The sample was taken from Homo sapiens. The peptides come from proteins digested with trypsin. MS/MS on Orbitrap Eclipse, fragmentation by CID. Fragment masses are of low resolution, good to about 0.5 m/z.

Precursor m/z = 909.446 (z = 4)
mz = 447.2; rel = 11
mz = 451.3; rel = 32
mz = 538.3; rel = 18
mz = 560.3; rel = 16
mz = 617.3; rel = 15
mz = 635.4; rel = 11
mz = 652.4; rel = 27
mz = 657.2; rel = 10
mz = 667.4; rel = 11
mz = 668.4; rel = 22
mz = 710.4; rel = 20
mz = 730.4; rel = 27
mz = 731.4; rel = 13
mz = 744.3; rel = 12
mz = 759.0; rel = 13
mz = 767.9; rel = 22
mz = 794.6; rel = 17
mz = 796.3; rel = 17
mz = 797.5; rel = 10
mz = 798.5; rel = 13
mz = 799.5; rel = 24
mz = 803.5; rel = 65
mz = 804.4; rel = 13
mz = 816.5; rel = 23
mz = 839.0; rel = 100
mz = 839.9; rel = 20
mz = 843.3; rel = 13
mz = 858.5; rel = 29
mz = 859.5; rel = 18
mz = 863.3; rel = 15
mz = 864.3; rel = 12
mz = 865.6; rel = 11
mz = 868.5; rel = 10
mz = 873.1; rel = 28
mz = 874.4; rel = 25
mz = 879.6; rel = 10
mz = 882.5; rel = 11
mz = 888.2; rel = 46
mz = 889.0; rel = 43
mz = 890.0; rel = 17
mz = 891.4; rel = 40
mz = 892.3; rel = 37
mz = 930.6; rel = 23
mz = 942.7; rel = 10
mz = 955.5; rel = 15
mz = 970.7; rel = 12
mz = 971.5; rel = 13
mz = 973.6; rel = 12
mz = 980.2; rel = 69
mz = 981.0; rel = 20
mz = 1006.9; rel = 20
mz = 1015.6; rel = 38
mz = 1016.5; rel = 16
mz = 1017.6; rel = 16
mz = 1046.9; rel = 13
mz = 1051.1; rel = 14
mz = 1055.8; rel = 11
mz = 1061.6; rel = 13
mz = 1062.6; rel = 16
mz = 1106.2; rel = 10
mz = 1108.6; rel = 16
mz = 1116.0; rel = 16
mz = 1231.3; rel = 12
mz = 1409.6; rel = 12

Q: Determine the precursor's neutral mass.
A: Neutral mass: 3633.755 Da; formula: (m/z − 1.00728) × 4.

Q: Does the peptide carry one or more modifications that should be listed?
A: Yes, the peptide is modified: a TMTpro tag on the N-terminus and a TMTpro tag on K28.

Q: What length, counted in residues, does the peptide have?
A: Number of residues: 28.

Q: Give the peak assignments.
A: {"447.2": "b2", "451.3": "y1", "538.3": "y2", "560.3": "b3", "617.3": "b4", "635.4": "y3-NH3", "652.4": "y3", "730.4": "b5", "731.4": "b5 isotope", "799.5": "y4", "803.5": "b13^2+", "816.5": "y11^2+", "839.0": "b14^2+", "858.5": "b6", "859.5": "b6 isotope", "873.1": "y12^2+", "879.6": "b15-H2O^2+", "888.2": "b15^2+", "930.6": "y5 or y13^2+", "955.5": "b7-H2O", "973.6": "b7", "980.2": "y14^2+", "1015.6": "y15^2+", "1051.1": "y16^2+ or b18-H2O^2+", "1108.6": "y17^2+"}

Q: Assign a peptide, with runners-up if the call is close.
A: {"[+304.2071]-AALGLQDSDDEDAAVDIDEQIESMFNSK[+304.2071]": "confident, 99%"}

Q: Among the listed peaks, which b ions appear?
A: b2, b3, b4, b5, b6, b7, b13, b14 and b15.